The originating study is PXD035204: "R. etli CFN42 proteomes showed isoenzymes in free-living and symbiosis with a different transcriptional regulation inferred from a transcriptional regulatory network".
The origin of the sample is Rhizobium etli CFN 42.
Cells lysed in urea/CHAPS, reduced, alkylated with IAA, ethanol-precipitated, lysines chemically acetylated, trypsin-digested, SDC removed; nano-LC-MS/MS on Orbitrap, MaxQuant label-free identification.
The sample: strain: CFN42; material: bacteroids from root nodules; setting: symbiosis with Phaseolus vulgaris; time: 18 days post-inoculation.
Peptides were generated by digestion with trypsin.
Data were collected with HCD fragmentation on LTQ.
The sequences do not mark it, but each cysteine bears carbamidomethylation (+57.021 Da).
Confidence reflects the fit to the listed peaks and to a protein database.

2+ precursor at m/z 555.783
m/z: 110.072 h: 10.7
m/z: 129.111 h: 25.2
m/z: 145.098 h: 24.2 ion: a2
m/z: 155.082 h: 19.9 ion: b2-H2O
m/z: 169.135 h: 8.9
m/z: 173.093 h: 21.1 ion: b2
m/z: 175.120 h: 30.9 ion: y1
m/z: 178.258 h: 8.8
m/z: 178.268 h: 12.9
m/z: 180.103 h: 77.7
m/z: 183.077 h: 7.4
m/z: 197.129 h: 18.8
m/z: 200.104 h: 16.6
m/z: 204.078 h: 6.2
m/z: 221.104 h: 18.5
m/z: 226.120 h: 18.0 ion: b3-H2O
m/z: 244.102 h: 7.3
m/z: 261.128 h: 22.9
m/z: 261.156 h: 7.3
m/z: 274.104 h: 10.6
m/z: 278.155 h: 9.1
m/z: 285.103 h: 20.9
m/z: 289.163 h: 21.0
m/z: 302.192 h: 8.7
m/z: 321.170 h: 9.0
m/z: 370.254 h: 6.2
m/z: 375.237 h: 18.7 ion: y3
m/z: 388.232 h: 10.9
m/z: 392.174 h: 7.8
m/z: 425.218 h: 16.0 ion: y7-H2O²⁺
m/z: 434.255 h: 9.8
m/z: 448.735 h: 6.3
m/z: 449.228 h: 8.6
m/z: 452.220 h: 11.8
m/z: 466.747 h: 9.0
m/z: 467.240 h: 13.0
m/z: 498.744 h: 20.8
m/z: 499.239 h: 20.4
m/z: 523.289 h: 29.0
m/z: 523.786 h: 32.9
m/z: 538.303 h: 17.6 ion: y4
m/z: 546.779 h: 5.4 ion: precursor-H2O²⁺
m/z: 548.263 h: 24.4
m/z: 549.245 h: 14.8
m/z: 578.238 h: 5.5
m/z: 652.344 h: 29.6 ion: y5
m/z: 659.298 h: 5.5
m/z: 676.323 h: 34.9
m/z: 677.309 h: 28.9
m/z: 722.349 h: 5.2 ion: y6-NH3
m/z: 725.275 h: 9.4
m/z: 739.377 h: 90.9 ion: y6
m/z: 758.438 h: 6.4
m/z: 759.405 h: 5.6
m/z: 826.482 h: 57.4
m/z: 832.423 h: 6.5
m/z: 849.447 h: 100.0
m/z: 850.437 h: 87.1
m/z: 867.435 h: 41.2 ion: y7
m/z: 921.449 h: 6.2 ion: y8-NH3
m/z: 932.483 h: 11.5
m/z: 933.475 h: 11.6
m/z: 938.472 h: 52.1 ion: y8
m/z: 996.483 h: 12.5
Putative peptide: ATAQSNYSLR
Estimated probability: 99%
Modified residues: none
Formula: C46H75N15O17
Calculated mass: 1109.5465 Da
Bond coverage: 7 of 9
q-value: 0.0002
Taxon: Rhizobium etli